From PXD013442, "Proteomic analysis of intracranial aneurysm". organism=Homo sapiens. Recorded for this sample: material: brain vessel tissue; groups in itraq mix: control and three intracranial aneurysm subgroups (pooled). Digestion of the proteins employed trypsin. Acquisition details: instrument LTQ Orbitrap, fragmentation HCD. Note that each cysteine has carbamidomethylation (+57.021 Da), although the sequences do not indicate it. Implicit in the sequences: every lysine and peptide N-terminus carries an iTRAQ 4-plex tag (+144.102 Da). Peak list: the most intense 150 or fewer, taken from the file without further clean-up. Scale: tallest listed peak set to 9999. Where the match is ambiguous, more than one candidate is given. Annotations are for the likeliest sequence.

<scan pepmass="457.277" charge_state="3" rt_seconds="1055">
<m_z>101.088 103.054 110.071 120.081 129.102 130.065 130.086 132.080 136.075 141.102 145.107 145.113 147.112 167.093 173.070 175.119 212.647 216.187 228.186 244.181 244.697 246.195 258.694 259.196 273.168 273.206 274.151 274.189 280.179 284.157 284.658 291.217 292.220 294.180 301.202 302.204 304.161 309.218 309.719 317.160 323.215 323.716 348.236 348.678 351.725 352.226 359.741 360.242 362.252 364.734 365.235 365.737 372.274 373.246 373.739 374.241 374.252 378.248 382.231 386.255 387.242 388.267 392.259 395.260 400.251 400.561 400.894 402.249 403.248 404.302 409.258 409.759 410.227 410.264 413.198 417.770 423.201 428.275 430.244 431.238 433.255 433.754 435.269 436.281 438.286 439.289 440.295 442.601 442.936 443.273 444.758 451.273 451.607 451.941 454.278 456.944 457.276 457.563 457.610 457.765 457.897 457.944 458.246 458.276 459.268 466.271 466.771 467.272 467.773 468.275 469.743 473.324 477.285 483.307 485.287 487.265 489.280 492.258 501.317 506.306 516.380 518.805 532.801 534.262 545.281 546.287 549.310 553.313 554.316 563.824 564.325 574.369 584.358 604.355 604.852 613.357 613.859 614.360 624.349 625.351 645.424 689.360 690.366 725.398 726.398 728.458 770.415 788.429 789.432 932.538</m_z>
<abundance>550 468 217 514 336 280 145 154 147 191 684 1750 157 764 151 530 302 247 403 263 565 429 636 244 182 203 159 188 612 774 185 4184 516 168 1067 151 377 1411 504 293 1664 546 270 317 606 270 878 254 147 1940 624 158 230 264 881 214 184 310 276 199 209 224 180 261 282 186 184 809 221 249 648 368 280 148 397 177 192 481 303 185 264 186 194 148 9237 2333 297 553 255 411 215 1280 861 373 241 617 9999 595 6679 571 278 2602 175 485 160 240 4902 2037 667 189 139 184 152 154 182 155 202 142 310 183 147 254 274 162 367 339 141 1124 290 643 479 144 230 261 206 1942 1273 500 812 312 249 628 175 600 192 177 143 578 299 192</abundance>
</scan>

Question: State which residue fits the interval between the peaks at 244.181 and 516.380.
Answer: The step is 272.199; lysine (K) with an iTRAQ 4-plex tag has residue mass 272.197 and matches it.

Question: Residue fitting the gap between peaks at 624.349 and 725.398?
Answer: The residue matching the gap of 101.049 is threonine (T), residue mass 101.048.

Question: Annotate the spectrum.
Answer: y1 +K (291.217), y2 +F (438.286), y3 +D (553.313), y4 +A (624.349), y5 +T (725.398), y7^2+ +KE (563.824), b1 +V (244.181), b2 +K (516.380), b2^2+ (258.694), b3 +E (645.424), b3^2+ (323.215), b4^2+ +T (373.739), b5^2+ +A (409.258), b6 +D (932.538), b6^2+ (466.771), y1-18 (273.206), y1-17 (274.189), y4-17^2+ (304.161), b4-18 (728.458), b4-18^2+ (364.734), b5-18^2+ (400.251), a1 (216.187), p-18^3+ (451.273), p^3+ (457.276), internal KE-28 (374.252), internal KE (402.249), imm. F (120.081), b2^2+ M+1 (259.196), y1 M+1 (292.220), b3^2+ M+1 (323.716), b4-18^2+ M+1 (365.235), b4-18^2+ M+2 (365.737), b4^2+ M+1 (374.241), internal KE M+1 (403.248), b5^2+ M+1 (409.759), b5^2+ M+2 (410.264), y2 M+1 (439.289), y2 M+2 (440.295), p-18^3+ M+1 (451.607), p-18^3+ M+2 (451.941), p^3+ M+1 (457.610), p^3+ M+2 (457.944), p^3+ M+3 (458.276), b6^2+ M+1 (467.272), b6^2+ M+2 (467.773), b6^2+ M+3 (468.275), y3 M+1 (554.316), y7^2+ M+1 (564.325), y4 M+1 (625.351), y5 M+1 (726.398)

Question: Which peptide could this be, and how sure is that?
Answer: VKETADFK
Estimated confidence: 90%
Could also be: nothing close

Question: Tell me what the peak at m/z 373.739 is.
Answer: Ion b4^2+ is the peak at m/z 373.739: the first 4 residues (VKET), charge 2+.

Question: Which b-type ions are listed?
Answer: b1, b2, b3, b4, b5 and b6.